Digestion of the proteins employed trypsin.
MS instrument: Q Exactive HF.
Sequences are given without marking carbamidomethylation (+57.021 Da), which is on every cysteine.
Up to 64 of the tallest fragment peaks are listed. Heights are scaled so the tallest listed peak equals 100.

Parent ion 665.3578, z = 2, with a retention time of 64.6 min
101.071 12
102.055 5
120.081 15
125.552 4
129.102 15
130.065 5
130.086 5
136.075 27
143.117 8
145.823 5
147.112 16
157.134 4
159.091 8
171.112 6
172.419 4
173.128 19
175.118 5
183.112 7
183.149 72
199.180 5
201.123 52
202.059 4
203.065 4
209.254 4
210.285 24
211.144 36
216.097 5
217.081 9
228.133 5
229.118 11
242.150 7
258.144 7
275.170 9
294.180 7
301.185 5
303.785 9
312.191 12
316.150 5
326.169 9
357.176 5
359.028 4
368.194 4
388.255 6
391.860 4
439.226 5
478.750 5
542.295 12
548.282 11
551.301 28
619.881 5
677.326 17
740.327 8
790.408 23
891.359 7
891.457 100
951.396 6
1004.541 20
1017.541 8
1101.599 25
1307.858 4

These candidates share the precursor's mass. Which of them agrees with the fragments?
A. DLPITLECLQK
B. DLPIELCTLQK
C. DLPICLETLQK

Answer: A

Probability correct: 0.99
Interpreted peaks:
- 147.11: y1+
- 275.17: y2+
- 388.26: y3+
- 548.28: y4+
- 677.33: y5+
- 790.41: y6+
- 891.46: y7+
- 1004.54: y8+
- 1101.60: y9+
- 551.30: y9++
- 229.12: b2+
- 326.17: b3+
- 129.10: y1-H2O+
- 130.09: y1-NH3+
- 258.14: y2-NH3+
- 542.30: y9-H2O++
- 201.12: a2+
- 183.15: internal LP-CO
- 211.14: internal LP
- 242.15: internal LQ
- 294.18: internal PIT-H2O
- 312.19: internal PIT
- 101.07: immonium Q
- 102.06: immonium E